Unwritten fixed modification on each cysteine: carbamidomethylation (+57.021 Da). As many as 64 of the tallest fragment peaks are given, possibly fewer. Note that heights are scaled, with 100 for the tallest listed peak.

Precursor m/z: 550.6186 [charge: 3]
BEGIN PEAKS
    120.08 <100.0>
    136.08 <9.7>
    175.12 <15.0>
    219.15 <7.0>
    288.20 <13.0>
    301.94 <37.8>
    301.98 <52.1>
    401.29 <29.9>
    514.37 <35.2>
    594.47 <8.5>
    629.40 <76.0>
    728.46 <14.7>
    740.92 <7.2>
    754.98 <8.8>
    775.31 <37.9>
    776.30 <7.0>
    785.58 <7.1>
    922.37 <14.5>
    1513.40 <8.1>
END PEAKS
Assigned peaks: [(175.12, "y(1)+"), (288.20, "y(2)+"), (401.29, "y(3)+"), (514.37, "y(4)+"), (629.40, "y(5)+"), (728.46, "y(6)+"), (775.31, "b(7)+"), (922.37, "b(8)+"), (120.08, "immonium F")]
Putative IDs:
1. KEEGSEDFVDLLLR, 99%
Theoretical neutral mass: 1648.8308 Da; Error: +1.9 ppm; Cleavages seen: 7 of 13; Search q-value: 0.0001; Measured neutral mass: 1648.834 Da; Residues the ladder does not order: K1-D7

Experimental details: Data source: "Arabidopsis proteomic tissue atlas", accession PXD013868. The sample under study is from Arabidopsis thaliana. Tissues homogenized, trypsin digested; full proteome fractionated by hydrophilic strong anion exchange (24 fractions), phosphopeptides IMAC-enriched and basic RP fractionated; native SEC (Superose 6, 80 fractions); DDA on Q Exactive HF. Sample details: strain: Columbia-0; genotype: wild type. The digesting enzyme was trypsin. Instrument: Q Exactive HF, HCD.